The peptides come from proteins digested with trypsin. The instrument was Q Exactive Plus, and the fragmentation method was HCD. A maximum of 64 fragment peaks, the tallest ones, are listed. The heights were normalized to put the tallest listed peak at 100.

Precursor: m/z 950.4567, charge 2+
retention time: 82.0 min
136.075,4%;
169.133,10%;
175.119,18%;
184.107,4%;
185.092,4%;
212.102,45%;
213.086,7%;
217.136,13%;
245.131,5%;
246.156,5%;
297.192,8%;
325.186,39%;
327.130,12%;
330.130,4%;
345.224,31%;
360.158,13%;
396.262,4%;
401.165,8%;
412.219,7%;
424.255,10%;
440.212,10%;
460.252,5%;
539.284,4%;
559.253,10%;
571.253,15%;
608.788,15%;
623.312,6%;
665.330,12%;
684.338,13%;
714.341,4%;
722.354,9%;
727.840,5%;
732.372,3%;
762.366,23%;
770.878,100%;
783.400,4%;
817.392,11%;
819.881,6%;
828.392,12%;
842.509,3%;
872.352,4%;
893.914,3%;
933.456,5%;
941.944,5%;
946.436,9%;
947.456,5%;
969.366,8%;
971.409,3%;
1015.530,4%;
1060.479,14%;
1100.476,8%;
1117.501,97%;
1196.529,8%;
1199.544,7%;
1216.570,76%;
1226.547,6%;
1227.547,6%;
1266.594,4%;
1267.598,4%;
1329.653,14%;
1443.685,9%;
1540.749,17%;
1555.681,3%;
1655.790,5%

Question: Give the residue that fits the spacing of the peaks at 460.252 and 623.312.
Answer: A residue mass of 163.063, that of tyrosine (Y), matches the observed gap of 163.060.

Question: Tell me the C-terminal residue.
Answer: It is arginine (R).

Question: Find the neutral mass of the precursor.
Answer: Applying (m/z − 1.00728) × 2 yields 1898.899 Da.

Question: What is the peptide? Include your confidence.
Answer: IMDPNIVGNEH[Carbamidomethyl]YDVAR
Certainty: highly likely
Not ruled out: nothing close

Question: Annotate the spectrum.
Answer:
175.119  y1
246.156  y2
345.224  y3
460.252  y4
623.312  y5
817.392  y6
946.436  y7
1060.479  y8
1117.501  y9
559.253  y9(2+)
1216.570  y10
608.788  y10(2+)
1329.653  y11
665.330  y11(2+)
1443.685  y12
722.354  y12(2+)
1540.749  y13
770.878  y13(2+)
828.392  y14(2+)
893.914  y15(2+)
245.131  b2
360.158  b3
571.253  b5
684.338  b6
783.400  b7
1555.681  b13
1100.476  y9-NH3
1199.544  y10-NH3
762.366  y13-NH3(2+)
819.881  y14-NH3(2+)
217.136  a2
941.944  prec-NH3(2+)
184.107  int(PN-CO)
185.092  int(DP-CO)
212.102  int(PN)
213.086  int(DP)
325.186  int(PNI)
327.130  int(DPN)
424.255  int(PNIV)
440.212  int(DPNI)
136.075  Y immonium

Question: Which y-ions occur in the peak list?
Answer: y1, y2, y3, y4, y5, y6, y7, y8, y9, y10, y11, y12, y13, y14 and y15.

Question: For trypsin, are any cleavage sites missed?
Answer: It has none.